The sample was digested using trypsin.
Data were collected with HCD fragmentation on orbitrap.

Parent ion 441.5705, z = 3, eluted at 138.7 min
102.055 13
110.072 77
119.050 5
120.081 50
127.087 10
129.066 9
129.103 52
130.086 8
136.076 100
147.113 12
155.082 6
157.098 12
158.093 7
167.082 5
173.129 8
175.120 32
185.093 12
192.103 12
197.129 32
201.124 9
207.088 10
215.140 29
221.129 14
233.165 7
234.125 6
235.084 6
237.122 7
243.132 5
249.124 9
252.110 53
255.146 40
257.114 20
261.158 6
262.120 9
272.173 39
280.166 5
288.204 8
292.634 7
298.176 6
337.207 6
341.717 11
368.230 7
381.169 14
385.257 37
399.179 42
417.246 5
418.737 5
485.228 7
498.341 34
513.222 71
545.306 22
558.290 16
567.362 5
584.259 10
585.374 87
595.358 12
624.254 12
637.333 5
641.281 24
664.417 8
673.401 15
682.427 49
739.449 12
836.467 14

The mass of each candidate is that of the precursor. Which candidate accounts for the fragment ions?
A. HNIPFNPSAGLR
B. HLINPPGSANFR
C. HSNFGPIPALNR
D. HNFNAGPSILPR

D = HNFNAGPSILPR.

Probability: 0.99
Marked peaks: 110.072 (immonium H), 120.081 (immonium F), 127.087 (internal-GP-CO), 129.066 (internal-AG), 155.082 (internal-GP), 157.098 (internal-PS-CO), 158.093 (y1-NH3), 167.082 (internal-PS-H2O), 173.129 (internal-SI-CO), 175.120 (y1), 185.093 (internal-PS), 201.124 (internal-SI), 234.125 (internal-NF-CO), 235.084 (b2-NH3), 252.110 (b2), 255.146 (y2-NH3), 257.114 (b4++), 262.120 (internal-NF), 272.173 (y2), 280.166 (internal-PSI-H2O), 292.634 (b5++), 298.176 (internal-PSI), 341.717 (y6++), 368.230 (y3-NH3), 381.169 (b3-H2O), 385.257 (y3), 399.179 (b3), 485.228 (a4), 498.341 (y4), 513.222 (b4), 567.362 (y5-H2O), 584.259 (b5), 585.374 (y5), 624.254 (b6-NH3), 641.281 (b6), 664.417 (y6-H2O), 682.427 (y6), 739.449 (y7)
Likely co-fragmented peptide: EIEIYKQELR (3+), giving 288.204 (y2), 417.246 (y3), 545.306 (y4), 673.401 (y5), 836.467 (y6)